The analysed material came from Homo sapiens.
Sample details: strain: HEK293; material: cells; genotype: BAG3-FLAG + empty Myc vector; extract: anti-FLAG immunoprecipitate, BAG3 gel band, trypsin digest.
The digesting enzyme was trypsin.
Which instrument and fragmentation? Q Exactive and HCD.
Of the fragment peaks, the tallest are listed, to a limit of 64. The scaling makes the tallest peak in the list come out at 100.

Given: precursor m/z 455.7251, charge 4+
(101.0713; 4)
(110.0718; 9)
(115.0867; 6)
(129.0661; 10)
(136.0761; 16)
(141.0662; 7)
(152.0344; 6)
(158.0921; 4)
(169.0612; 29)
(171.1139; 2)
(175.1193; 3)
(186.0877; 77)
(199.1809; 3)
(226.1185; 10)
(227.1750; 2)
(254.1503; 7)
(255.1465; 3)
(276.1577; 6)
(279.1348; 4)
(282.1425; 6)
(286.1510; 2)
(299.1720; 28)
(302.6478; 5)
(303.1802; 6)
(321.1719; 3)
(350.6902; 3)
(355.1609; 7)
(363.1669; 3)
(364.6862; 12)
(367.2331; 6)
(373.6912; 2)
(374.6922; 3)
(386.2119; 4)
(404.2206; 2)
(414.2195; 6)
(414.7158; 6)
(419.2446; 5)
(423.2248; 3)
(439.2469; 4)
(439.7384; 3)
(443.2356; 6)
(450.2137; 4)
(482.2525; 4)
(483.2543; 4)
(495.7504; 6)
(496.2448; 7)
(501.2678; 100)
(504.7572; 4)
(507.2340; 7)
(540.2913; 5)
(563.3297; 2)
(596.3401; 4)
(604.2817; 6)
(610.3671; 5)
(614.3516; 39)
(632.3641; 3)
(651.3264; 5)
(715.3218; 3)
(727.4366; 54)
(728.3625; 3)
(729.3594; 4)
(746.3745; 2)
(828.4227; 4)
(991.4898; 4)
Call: (pyro)-QVHPFHVYPQPGM(ox)QR, very likely, 90%
Modified residues: cyclisation to pyroglutamate on the N-terminus and oxidation on M13 | Calculated mass: 1818.8624 Da | Explained intensity: 17% | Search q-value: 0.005 | Precursor neutral mass: 1818.871 Da | Residues whose order the peaks leave open: Q1-H6, P9-Q10
What each peak is:
| m/z | ion |
|---|---|
| 136.08 | Y immonium |
| 110.07 | H immonium |
| 496.24 | b8++ |
| 507.23 | y4 |
| 414.72 | b7++ |
| 303.18 | y2 |
| 604.28 | y5 |
| 443.24 | y4-CH4SO |
| 540.29 | y5-CH4SO |
| 302.65 | y5++ |
| 158.09 | y1-NH3 |
| 729.36 | b6 |
| 101.07 | Q immonium |
| 450.21 | y3 |
| 991.49 | b8 |
| 828.42 | b7 |
| 175.12 | y1 |
| 715.32 | y6-NH3 |
| 286.15 | y2-NH3 |